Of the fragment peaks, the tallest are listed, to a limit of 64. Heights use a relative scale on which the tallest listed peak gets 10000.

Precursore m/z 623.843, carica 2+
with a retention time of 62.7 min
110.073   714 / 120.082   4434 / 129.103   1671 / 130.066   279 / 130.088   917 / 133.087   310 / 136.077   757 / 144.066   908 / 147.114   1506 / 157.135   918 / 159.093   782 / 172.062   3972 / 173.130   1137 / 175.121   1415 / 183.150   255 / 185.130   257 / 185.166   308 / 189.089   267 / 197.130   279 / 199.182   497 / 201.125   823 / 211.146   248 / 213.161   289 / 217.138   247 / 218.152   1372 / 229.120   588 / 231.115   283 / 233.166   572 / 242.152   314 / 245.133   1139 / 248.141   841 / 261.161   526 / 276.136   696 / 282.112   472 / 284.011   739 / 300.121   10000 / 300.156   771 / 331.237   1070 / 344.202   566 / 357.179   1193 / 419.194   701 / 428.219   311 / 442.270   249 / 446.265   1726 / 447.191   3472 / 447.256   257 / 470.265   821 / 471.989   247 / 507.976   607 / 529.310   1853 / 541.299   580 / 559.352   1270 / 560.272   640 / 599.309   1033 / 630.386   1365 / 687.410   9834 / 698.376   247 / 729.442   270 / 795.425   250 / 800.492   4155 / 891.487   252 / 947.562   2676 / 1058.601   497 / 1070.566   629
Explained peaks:
- y_1 +K, 147.114
- y_2 +A, 218.152
- y_3 +L, 331.237
- y_4 +D, 446.265
- y_5 +L, 559.352
- y_6 +A, 630.386
- y_7 +G, 687.410
- y_8 +L, 800.492
- y_9 +F, 947.562
- b_1 +(+42.01)-E, 172.062
- b_2 +Q, 300.121
- b_3 +F, 447.191
- b_4 +L, 560.272
- y_1-H2O, 129.103
- y_1-NH3, 130.088
- y_2-NH3, 201.125
- y_10-NH3, 1058.601
- y_10-H2O²⁺, 529.310
- b_2-H2O, 282.112
- a_1, 144.066
- a_3, 419.194
- AL-CO internal, 157.135
- AL internal, 185.130
- LD internal, 229.120
- FL-CO internal, 233.166
- LGA internal, 242.152
- QF-CO internal, 248.141
- FL internal, 261.161
- QF internal, 276.136
- ALD internal, 300.156
- GALD internal, 357.179
- imm(F), 120.082
Likeliest peptide: (+42.01)-EQFLGALDLAK
Match probability: 0.99
PTMs: acetylation on the N-terminus
Theoretical neutral mass: 1245.6605 Da
Intensity explained: 79%
Cleavages seen: 10 of 10
Observed mass: 1245.671 Da
Order not shown by the fragments: none

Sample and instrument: The sample was sourced from Homo sapiens. The sample was digested using trypsin. The peptide ions were fragmented by HCD.